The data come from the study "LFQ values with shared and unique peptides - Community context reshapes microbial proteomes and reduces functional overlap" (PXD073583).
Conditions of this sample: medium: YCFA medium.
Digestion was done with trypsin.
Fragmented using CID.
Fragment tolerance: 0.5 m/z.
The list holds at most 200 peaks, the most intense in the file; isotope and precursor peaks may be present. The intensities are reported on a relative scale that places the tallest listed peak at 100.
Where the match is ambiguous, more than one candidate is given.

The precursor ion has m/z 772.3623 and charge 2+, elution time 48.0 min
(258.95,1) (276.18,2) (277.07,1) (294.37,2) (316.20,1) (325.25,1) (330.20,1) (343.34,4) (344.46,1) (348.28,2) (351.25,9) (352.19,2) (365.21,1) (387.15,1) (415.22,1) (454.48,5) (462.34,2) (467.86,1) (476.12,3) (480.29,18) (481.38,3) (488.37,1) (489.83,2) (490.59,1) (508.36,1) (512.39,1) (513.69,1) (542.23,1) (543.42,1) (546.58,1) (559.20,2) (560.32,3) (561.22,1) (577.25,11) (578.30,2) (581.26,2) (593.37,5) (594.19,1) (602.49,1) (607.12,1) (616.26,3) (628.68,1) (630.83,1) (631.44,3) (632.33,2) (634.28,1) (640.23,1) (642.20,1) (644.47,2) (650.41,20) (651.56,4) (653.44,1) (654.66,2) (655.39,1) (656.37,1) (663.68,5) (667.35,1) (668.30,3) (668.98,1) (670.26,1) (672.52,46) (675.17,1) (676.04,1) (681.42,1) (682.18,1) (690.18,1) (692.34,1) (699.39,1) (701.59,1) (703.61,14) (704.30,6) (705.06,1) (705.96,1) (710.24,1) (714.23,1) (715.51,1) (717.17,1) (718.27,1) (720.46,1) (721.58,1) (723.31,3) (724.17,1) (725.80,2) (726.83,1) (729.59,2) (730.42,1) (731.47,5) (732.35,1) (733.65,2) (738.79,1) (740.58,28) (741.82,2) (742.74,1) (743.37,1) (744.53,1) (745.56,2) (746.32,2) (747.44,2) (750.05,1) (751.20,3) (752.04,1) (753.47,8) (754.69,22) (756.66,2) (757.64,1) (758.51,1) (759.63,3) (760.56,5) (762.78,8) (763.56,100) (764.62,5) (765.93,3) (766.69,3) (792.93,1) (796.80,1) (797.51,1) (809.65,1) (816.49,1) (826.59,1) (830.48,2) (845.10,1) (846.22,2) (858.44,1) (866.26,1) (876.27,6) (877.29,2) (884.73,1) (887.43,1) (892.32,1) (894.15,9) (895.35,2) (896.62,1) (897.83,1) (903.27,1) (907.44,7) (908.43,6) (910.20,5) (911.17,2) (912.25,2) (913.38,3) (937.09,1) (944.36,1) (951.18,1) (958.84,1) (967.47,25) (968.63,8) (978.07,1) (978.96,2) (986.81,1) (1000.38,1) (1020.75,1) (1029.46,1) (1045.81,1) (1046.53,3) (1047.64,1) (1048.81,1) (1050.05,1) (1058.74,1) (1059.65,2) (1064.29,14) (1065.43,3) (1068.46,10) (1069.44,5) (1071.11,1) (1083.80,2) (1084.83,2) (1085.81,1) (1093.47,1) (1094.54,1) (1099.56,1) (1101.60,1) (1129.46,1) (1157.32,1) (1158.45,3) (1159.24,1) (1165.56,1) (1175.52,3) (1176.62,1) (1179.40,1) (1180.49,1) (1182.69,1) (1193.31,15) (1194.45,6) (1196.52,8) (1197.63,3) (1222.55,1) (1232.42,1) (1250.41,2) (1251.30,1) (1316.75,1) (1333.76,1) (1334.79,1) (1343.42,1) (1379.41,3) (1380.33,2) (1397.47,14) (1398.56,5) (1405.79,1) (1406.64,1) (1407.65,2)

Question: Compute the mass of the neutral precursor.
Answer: (m/z − 1.00728) × 2 = 1542.710 Da.

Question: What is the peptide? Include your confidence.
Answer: AEM[+15.9949]QTGM[+15.9949]LGIEGFK (0.99)

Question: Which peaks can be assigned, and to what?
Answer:
672.52 y12²⁺
967.47 y9
650.41 y6
480.29 y4
1193.31 b11
1397.47 b13
1064.29 b10
577.25 b5
1068.46 y10
894.15 b8
351.25 y3
968.63 y9 13C
1196.52 y11
876.27 b8-H2O
1194.45 b11 13C
593.37 y5
1398.56 b13 13C
1069.44 y10 13C
651.56 y6 13C
1175.52 b11-H2O
616.26 b6-H2O
476.12 b4
1065.43 b10 13C
1379.41 b13-H2O
1046.53 b10-H2O
481.38 y4 13C
560.32 b5-NH3
1197.63 y11 13C
276.18 y2-H2O
559.20 b5-H2O
1380.33 b13-H2O 13C
352.19 y3 13C
578.30 b5 13C
1176.62 b11-H2O 13C
594.19 y5 13C
1047.64 b10-H2O 13C
561.22 b5-NH3 13C

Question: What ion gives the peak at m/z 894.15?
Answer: Assignment for m/z 894.15: b8, i.e. the first 8 residues (AEMQTGML), charge 1+.

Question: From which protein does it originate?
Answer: Lyzozyme M1 (1,4-beta-N-acetylmuramidase), GH25 family (SAMN02745229_03251, A0A1M6BYF4, Butyrivibrio fibrisolvens), residues 434 to 447.

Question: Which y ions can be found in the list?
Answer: y3, y4, y5, y6, y9, y10, y11 and y12.

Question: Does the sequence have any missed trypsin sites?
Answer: No site was missed.